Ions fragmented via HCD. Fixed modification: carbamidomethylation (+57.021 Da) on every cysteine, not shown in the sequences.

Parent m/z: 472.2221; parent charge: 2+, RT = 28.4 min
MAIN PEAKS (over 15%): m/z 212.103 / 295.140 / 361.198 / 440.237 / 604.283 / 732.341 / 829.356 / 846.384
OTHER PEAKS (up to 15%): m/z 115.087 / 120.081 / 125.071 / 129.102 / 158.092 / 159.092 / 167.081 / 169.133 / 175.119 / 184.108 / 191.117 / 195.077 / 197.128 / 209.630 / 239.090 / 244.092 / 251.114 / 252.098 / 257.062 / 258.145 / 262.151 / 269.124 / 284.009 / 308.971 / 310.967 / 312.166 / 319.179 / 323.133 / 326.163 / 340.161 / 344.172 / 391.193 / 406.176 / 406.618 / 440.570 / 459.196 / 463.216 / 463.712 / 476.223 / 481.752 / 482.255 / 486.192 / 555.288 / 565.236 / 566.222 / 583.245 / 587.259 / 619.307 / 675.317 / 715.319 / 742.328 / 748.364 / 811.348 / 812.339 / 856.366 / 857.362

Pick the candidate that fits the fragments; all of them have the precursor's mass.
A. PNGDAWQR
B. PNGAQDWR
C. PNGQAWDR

Answer: B
Number of matched b and y ions: 6 for A, 11 for B and 7 for C.

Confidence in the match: high, 99%
Explained peaks:
- 158.092: y(1)-NH3
- 159.092: immonium W
- 175.119: y(1)
- 184.108: a(2)
- 195.077: b(2)-NH3
- 212.103: b(2)
- 244.092: int(QD)
- 251.114: b(3)-H2O
- 252.098: b(3)-NH3
- 269.124: b(3)
- 312.166: a(4)
- 323.133: b(4)-NH3
- 340.161: b(4)
- 344.172: y(2)-NH3
- 361.198: y(2)
- 459.196: y(3)-NH3
- 463.216: parent-H2O++
- 463.712: parent-NH3++
- 476.223: y(3)
- 565.236: b(6)-H2O
- 566.222: b(6)-NH3
- 583.245: b(6)
- 587.259: y(4)-NH3
- 604.283: y(4)
- 675.317: y(5)
- 715.319: y(6)-NH3
- 732.341: y(6)
- 829.356: y(7)-NH3
- 846.384: y(7)